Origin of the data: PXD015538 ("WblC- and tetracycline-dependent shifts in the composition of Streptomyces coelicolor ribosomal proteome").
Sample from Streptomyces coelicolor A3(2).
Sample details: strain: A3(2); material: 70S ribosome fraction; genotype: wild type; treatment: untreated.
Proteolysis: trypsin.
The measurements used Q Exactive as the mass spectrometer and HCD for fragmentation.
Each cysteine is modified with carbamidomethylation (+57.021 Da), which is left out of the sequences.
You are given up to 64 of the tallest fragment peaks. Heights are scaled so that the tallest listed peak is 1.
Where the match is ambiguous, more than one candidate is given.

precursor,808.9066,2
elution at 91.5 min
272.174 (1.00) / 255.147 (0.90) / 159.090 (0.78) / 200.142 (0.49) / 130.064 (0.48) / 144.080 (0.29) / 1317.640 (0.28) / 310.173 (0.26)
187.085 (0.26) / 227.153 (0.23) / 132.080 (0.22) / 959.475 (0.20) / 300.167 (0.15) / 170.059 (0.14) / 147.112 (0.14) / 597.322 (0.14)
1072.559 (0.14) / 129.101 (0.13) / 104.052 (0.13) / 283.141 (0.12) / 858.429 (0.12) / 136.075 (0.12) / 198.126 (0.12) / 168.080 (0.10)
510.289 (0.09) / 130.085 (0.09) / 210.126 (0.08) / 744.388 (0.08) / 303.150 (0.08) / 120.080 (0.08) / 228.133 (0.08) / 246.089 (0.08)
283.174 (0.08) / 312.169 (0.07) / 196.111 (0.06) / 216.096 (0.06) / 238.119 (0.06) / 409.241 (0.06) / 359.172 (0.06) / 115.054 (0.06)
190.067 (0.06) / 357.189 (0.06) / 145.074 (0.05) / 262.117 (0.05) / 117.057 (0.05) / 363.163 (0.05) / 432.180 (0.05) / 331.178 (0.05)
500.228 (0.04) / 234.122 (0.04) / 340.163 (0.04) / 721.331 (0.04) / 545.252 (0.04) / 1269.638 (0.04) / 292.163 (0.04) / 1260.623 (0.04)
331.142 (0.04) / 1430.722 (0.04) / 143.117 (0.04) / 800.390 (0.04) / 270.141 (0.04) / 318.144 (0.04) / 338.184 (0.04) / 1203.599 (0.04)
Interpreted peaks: y1 +K (147.11) | y2 +Y (310.17) | y3 +V (409.24) | y4 +T (510.29) | y5 +S (597.32) | y6 +F (744.39) | y7 +N (858.43) | y8 +T (959.48) | y9 +L (1072.56) | y10 +M (1203.60) | y11 +G (1260.62) | y12 +G (1317.64) | y13 +L (1430.72) | b2 +WL (300.17) | b3 +G (357.19) | b5 +GM (545.25) | y1-H2O (129.10) | y1-NH3 (130.09) | y2-H2O (292.16) | a2 (272.17) | precursor-NH3^2 (800.39) | internal TN (216.10) | internal LGG (228.13) | internal NF-CO (234.12) | internal GGM (246.09) | internal NF (262.12) | internal LGGM (359.17) | internal TNF (363.16) | imm(M) (104.05) | imm(F) (120.08) | imm(Y) (136.08) | imm(W) (159.09)
Top hit: WLGGMLTNFSTVYK
Match confidence: near certain
Mods: none
Calculated monoisotopic mass: 1615.8069 Da
Precursor error: -5.1 ppm
Cleavages seen: 13 of 13
Protein match: Small ribosomal subunit protein uS2 (rpsB, O31212)
Location: 96-109
Organism: Streptomyces coelicolor
Order not shown by the fragments: none